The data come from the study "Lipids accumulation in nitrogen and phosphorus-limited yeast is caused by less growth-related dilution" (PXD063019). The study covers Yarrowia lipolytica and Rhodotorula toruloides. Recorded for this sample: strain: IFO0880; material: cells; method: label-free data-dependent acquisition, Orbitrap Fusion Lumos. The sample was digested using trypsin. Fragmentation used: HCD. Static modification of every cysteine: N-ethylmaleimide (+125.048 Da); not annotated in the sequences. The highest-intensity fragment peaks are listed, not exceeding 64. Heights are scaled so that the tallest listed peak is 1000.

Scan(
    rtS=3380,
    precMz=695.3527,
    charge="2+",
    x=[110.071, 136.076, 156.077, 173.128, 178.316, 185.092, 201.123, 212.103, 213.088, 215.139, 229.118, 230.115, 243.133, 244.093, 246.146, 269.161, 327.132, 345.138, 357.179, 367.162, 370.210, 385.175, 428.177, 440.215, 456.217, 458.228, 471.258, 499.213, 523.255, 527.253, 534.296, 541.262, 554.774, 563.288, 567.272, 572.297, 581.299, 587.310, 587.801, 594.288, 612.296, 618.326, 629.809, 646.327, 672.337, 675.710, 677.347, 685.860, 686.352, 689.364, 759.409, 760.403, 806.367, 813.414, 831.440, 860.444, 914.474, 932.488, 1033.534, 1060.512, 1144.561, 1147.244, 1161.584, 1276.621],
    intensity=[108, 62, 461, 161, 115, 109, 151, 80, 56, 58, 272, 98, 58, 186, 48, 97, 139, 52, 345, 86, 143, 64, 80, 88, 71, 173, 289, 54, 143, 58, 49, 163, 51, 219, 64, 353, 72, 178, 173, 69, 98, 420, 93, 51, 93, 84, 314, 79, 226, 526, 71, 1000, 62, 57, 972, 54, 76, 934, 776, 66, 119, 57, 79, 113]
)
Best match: LDQTTAAAFTTLH
Assignment confidence: 0.99
PTMs: none
Precursor error: -2.0 ppm
Intensity explained: 73%
Bonds covered: 12 of 12
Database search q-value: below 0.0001
Species: Rhodotorula toruloides
Precursor neutral mass: 1388.691 Da
Residues whose order the peaks leave open: none
Peak assignments: 156.077 [y1+] | 269.161 [y2+] | 370.210 [y3+] | 471.258 [y4+] | 618.326 [y5+] | 689.364 [y6+] | 760.403 [y7+] | 831.440 [y8+] | 932.488 [y9+] | 1033.534 [y10+] | 1161.584 [y11+] | 581.299 [y11++] | 1276.621 [y12+] | 229.118 [b2+] | 357.179 [b3+] | 458.228 [b4+] | 914.474 [y9-H2O+] | 1144.561 [y11-NH3+] | 572.297 [y11-H2O++] | 629.809 [y12-H2O++] | 440.215 [b4-H2O+] | 541.262 [b5-H2O+] | 612.296 [b6-H2O+] | 201.123 [a2+] | 686.352 [precursor-H2O++] | 212.103 [QT-H2O internal] | 215.139 [TL internal] | 230.115 [QT internal] | 244.093 [DQ internal] | 110.071 [imm. H]